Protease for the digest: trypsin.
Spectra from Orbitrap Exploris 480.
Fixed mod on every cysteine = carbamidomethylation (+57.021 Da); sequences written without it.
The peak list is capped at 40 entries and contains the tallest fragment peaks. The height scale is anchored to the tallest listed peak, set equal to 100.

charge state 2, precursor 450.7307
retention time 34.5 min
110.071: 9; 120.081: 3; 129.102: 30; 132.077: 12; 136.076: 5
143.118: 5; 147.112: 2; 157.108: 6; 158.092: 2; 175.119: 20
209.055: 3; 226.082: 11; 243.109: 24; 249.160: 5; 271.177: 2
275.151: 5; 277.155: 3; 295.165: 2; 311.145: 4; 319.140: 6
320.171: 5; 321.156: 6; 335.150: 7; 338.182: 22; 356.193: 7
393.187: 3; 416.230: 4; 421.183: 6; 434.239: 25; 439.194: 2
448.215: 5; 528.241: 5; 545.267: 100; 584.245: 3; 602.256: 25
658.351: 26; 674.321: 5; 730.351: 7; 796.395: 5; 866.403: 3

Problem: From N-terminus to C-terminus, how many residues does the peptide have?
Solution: 8 residues in total.

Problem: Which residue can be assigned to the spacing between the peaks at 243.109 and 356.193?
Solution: Difference 113.084, in line with leucine or isoleucine (L/I) (residue mass 113.084).

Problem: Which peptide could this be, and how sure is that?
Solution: NQLPGSER
Confidence in the match: firm, 98%

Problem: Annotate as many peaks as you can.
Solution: y5 = 545.267, y6 = 658.351, b2 = 243.109, b3-H2O = 338.182, y1 = 175.119, b2-NH3 = 226.082, b3 = 356.193, y1-H2O = 157.108, y4 = 448.215, y5-NH3 = 528.241, y1-NH3 = 158.092

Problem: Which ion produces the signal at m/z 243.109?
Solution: m/z 243.109 is b2: the first 2 residues (NQ), charge 1+.

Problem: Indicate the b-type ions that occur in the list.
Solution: b2 and b3.

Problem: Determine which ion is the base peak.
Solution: That peak, m/z 545.267, is y5: the last 5 residues (PGSER), charge 1+.

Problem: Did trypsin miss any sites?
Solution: Zero.